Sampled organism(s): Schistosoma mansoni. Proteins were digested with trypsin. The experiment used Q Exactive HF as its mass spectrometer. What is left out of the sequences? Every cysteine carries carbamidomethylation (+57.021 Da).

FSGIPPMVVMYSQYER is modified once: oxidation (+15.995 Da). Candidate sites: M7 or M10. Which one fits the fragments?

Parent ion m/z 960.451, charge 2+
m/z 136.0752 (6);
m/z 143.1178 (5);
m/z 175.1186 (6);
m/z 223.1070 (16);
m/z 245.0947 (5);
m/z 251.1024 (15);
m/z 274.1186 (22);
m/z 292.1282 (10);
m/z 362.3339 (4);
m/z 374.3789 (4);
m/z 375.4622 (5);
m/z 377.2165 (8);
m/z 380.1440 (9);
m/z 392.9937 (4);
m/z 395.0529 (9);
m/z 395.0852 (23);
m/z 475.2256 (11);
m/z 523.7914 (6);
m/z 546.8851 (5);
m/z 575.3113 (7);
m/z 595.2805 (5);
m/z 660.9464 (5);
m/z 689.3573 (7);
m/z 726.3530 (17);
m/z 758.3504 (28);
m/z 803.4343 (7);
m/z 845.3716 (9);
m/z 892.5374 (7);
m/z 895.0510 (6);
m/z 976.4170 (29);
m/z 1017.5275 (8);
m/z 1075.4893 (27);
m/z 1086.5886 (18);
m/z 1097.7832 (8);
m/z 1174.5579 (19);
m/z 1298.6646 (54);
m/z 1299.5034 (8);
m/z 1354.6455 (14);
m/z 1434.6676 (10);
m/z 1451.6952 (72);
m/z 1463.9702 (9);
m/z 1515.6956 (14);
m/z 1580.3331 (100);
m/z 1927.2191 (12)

Compatible with y7 at 976.4170, y8 at 1075.4893 and y9 at 1174.5579: M7. Not compatible: M10. It is on M7, making the peptide FSGIPPM[Oxidation]VVMYSQYER.

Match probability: 99%
Explained peaks:
y12-CH4SO: 1451.6952
y7: 976.4170
y12++: 758.3504
y8: 1075.4893
b3-H2O: 274.1186
y9: 1174.5579
y12-CH4SO++: 726.3530
y11-CH4SO: 1354.6455
y12: 1515.6956
b3: 292.1282
y6: 845.3716
y1: 175.1186
Imm-Y: 136.0752
y4: 595.2805